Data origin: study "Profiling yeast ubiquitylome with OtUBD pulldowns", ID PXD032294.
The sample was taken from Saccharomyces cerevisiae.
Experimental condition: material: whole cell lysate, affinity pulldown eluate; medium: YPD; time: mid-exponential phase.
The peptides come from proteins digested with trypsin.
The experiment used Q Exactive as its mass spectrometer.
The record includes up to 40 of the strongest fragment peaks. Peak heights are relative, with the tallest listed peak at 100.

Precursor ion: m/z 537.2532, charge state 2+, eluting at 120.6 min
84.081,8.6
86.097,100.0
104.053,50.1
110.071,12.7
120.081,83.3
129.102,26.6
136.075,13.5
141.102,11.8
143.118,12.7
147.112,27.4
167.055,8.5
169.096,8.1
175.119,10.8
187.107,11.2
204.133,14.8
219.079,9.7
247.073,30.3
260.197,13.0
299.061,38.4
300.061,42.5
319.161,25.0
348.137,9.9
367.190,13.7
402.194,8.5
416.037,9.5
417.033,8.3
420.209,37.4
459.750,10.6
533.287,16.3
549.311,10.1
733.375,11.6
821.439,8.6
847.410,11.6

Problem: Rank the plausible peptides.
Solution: MDFFLTN(deam)GK
Confidence in the match: 99%
Could also be: n/a

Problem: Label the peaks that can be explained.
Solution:
84.081 → immonium K-NH3
86.097 → immonium L/I
104.053 → immonium M
120.081 → immonium F
129.102 → y1-H2O
147.112 → y1
187.107 → y2-NH3
204.133 → y2
219.079 → a2
247.073 → b2
319.161 → y3
402.194 → y4-H2O
420.209 → y4
533.287 → y5

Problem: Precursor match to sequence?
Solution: We calculate m/z 537.2522, so the error is +1.8 ppm.

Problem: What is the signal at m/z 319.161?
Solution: Peak m/z 319.161 -> y3: the last 3 residues (NGK), charge 1+.

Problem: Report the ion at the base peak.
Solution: The ion immonium L/I accounts for m/z 86.097: the immonium ion of leucine or isoleucine.

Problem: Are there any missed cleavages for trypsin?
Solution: Zero.